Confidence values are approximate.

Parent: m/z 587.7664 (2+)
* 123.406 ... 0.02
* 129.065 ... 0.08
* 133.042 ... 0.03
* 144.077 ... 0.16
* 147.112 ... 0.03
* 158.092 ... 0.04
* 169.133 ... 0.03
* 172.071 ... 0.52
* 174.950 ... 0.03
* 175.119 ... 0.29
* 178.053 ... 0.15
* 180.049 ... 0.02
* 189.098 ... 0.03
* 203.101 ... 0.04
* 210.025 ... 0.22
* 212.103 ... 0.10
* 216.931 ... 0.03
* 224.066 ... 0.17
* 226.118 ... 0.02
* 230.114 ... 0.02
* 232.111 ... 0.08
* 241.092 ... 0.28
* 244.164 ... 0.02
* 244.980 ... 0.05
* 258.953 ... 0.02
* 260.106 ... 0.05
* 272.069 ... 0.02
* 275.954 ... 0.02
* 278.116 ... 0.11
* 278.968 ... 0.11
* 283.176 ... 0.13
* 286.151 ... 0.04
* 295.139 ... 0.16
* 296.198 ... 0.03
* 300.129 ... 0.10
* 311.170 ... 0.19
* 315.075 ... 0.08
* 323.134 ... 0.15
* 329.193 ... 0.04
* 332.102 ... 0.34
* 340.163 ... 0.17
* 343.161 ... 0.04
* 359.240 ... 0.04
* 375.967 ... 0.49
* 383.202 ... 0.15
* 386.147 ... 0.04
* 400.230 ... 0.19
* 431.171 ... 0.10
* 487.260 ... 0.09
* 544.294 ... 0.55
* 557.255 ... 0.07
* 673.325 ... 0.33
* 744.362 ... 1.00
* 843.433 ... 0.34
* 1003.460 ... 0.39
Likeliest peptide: [Carbamyl]-QC[Carbamidomethyl]VAEGSPQR
How sure: 0.90
Mods: carbamylation on the N-terminus and carbamidomethylation on C2
Calculated monoisotopic mass: 1173.5197 Da
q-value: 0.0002
Protein: Nidogen-1 (NID1, P14543)
Position in protein: 424-433
Protein's organism: Homo sapiens
Neutral mass: 1173.518 Da
Annotated peaks: 175.119 is y(1) | 400.230 is y(3) | 487.260 is y(4) | 673.325 is y(6) | 744.362 is y(7) | 843.433 is y(8) | 1003.460 is y(9) | 172.071 is b(1) | 332.102 is b(2) | 431.171 is b(3) | 158.092 is y(1)-NH3 | 286.151 is y(2)-NH3 | 383.202 is y(3)-NH3 | 315.075 is b(2)-NH3 | 144.077 is a(1) | 226.118 is internal PQ | 232.111 is internal C[Carbamidomethyl]V-CO | 260.106 is internal C[Carbamidomethyl]V | 133.042 is imm. C(cam)

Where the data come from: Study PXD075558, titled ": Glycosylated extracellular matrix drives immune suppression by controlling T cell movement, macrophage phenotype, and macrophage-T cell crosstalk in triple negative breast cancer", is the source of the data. The sample originates from Homo sapiens. The peptides result from digestion with trypsin. Note that the instrument was Q Exactive.